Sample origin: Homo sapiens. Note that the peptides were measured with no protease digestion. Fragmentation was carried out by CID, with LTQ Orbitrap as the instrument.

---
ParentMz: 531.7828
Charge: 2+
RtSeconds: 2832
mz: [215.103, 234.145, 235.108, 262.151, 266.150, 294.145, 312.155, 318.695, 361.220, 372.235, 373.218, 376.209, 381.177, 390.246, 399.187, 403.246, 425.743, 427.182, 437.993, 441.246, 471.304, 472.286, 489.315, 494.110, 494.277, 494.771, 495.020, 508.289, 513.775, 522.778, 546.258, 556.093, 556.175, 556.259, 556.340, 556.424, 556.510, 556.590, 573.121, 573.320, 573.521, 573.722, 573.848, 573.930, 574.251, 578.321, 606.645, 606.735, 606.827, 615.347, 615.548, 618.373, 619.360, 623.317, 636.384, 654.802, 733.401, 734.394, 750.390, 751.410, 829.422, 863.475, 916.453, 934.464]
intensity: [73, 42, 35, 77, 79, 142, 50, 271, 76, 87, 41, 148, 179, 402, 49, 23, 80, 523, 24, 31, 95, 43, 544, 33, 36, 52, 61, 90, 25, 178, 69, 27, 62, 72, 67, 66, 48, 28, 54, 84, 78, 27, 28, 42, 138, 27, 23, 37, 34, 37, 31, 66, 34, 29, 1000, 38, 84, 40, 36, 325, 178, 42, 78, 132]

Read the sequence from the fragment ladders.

The uncharged mass of the precursor at m/z 531.7828 (2+) is 1061.551 Da.

y ions, from the C-terminus, starting at water plus a proton (19.018):
y2 234.145: +215.127 = tentatively K + S, order unknown
y3 390.246: +156.101 = R
y4 489.315: +99.069 = V
y5 636.384: +147.069 = F
y6 751.410: +115.026 = D
Step from the last y ion to MH+: 311.15 = a gap, not read here

We read the b series from the N-terminus, starting from a proton (1.007):
b 312.155: +311.148 = a gap, not read here
b 427.182: +115.027 = D
b 574.251: +147.069 = F
b 829.422: +255.171 = tentatively R + V, order unknown
b 916.453: +87.031 = S
From the end of the b ladder to the whole peptide (MH+, less water): 128.09 = K

Sequence with mass gaps: {311.148}DFVRSK.

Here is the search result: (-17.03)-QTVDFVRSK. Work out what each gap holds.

(-17.03)-QTV accounts for the 311.148 gap (calc. 311.148).
Its calculated mass is 1061.551 Da, and the precursor gives 1061.551.

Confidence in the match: very strong
Matched peaks: 234.15: y2; 390.25: y3; 489.32: y4; 636.38: y5; 318.70: y5(2+); 751.41: y6; 376.21: y6(2+); 425.74: y7(2+); 312.16: b3; 427.18: b4; 574.25: b5; 829.42: b7; 916.45: b8; 372.24: y3-H2O; 373.22: y3-NH3; 471.30: y4-H2O; 472.29: y4-NH3; 618.37: y5-H2O; 619.36: y5-NH3; 733.40: y6-H2O; 294.15: b3-H2O; 399.19: a4; 546.26: a5; 522.78: parent-H2O(2+); 215.10: int(VD); 403.25: int(FVR)